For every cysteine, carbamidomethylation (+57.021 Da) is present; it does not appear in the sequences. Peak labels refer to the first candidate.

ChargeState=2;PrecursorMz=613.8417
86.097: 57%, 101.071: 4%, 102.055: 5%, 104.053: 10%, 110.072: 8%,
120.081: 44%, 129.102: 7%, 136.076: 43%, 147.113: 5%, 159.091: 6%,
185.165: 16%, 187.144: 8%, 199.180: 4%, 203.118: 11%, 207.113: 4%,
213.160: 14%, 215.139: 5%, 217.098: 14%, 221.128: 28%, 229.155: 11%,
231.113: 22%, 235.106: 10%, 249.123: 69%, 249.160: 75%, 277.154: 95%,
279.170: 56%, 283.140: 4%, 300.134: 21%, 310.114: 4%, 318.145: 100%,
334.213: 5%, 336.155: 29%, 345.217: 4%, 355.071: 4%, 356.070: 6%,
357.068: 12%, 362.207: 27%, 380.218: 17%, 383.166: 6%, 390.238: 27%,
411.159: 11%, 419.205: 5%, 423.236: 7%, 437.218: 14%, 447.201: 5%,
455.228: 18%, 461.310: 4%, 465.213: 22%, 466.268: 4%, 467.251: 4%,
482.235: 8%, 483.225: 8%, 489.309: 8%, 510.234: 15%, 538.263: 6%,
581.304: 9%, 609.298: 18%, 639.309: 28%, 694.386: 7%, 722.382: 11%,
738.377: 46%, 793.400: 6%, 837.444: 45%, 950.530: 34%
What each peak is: 229.155 -> y2, 423.236 -> y4, 538.263 -> y5, 639.309 -> y6, 738.377 -> y7, 837.444 -> y8, 950.530 -> y9, 277.154 -> b2, 390.238 -> b3, 489.309 -> b4, 249.160 -> a2, 461.310 -> a4, 310.114 -> int(DGH), 411.159 -> int(TDGH), 86.097 -> Imm-L/I, 110.072 -> Imm-H, 136.076 -> Imm-Y
Candidates, best first:
* YLIVVTDGHPL (prob. 0.99)
PTMs: none; Share of listed intensity explained: 41%; Bond coverage: 7 of 10; Protein's organism: Homo sapiens; Precursor neutral mass: 1225.669 Da; Termini: one end was not made by the enzyme

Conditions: The sample is from Homo sapiens. Experimental condition: material: nasal mucosa tissue; clinical group: chronic rhinosinusitis. Digestion: trypsin. Fragmentation by HCD; spectra measured on Q Exactive HF.